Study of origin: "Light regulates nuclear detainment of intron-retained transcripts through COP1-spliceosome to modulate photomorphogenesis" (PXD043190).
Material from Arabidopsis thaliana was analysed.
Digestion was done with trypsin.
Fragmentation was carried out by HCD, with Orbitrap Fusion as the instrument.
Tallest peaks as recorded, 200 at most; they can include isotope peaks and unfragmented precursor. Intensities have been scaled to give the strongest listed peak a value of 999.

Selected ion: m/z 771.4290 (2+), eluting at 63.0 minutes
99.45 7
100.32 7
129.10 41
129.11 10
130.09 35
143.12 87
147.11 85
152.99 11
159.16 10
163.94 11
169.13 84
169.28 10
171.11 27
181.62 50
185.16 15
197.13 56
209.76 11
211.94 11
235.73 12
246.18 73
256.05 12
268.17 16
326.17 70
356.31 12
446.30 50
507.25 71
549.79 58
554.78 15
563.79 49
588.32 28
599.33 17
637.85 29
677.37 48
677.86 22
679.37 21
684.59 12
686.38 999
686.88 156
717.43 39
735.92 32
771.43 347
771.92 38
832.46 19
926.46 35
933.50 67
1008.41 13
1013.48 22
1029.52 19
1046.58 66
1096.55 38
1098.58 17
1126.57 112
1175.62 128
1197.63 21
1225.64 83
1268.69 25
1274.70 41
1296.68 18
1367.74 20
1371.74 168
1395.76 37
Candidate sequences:
1. AVPVELTDRDSLVK (very strong)
PTMs: none | Formula: C67H116N18O23 | Explained intensity: 80% | Observed mass: 1540.843 Da | Peptide ends: one end was not made by the enzyme
Explained peaks: 129.10 (y1-H2O), 130.09 (y1-NH3), 143.12 (a2), 147.11 (y1), 169.13 (internal VP-CO), 171.11 (b2), 197.13 (internal VP), 246.18 (y2), 268.17 (b3), 326.17 (internal PVE), 446.30 (y4), 588.32 (y10^2+), 637.85 (y11^2+), 677.37 (y12-H2O^2+), 677.86 (y12-NH3^2+), 686.38 (y12^2+), 686.88 (y12^2+ isotope), 717.43 (y6), 735.92 (y13^2+), 771.43 (prec^2+), 771.92 (prec^2+ isotope), 832.46 (y7), 933.50 (y8), 1046.58 (y9), 1096.55 (b10), 1175.62 (y10), 1268.69 (a12), 1274.70 (y11), 1296.68 (b12), 1367.74 (a13), 1371.74 (y12), 1395.76 (b13)